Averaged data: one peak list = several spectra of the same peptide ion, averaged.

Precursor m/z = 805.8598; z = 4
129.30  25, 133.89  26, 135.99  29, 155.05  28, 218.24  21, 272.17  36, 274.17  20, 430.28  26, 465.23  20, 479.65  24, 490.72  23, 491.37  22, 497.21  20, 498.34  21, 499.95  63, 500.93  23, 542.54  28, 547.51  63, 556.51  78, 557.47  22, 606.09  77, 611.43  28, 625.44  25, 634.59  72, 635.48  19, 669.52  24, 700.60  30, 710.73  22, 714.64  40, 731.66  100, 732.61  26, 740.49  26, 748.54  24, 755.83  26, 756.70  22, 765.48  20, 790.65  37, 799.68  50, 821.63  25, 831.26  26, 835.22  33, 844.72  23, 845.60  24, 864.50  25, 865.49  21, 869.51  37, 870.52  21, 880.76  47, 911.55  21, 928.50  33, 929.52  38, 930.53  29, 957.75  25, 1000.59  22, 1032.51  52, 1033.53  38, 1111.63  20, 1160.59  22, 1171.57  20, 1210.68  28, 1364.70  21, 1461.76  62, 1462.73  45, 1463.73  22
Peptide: RDPELHYSLVGC[Carbamidomethyl]TC[Carbamidomethyl]APGFQYEDFEMAK
Confidence in the match: near certain
Backbone bonds with an ion: 19 of 26
Residues whose order the peaks leave open: R1-D2, P3-E4, T13-A15, F23-M25, A26-K27
Identified fragments:
731.66,y12++
556.51,b9++
606.09,b10++
634.59,b11++
499.95,b8++
1461.76,y12
1032.51,y8
880.76,b15++
1462.73,y12 13C
714.64,b12++
1033.53,y8 13C
869.51,y7
272.17,b2
135.99,imm Y
1210.68,b10
611.43,b5
740.49,y6
625.44,y5
957.75,b17++
748.54,b6
1160.59,y9
218.24,y2
498.34,b4
870.52,y7 13C
1364.70,y11
911.55,b7
1111.63,b9

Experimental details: Sample: Zea mays. How were the ions fragmented? By HCD. Fragment tolerance: 0.5 m/z.